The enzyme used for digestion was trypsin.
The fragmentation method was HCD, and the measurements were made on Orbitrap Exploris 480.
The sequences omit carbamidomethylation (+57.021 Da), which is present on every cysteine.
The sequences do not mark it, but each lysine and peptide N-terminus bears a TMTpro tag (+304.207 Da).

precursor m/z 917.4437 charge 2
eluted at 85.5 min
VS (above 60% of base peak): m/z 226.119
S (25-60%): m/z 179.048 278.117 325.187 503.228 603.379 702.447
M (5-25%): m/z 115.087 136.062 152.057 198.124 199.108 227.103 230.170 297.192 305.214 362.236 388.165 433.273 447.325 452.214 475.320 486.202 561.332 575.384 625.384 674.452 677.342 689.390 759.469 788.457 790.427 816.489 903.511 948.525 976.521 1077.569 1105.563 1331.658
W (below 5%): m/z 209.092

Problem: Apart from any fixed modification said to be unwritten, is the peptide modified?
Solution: The answer is no.

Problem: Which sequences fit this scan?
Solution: GLQVGGCEPEPQVC (near certain)

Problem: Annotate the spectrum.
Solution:
y1+: 179.048
y2+: 278.117
y4+: 503.228
b1+: 362.236
b2+: 475.320
b3+: 603.379
b4+: 702.447
b5+: 759.469
b6+: 816.489
b7+: 976.521
b8+: 1105.563
b10+: 1331.658
y3-H2O+: 388.165
y4-NH3+: 486.202
a2+: 447.325
a3+: 575.384
a4+: 674.452
a7+: 948.525
a8+: 1077.569
internal-PQ-CO: 198.124
internal-EP-CO: 199.108
internal-EP-H2O: 209.092
internal-PQ: 226.119
internal-EP: 227.103
internal-PQV: 325.187
internal-PEPQ: 452.214
tag ion: 305.214

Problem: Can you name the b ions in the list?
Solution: b1, b2, b3, b4, b5, b6, b7, b8 and b10.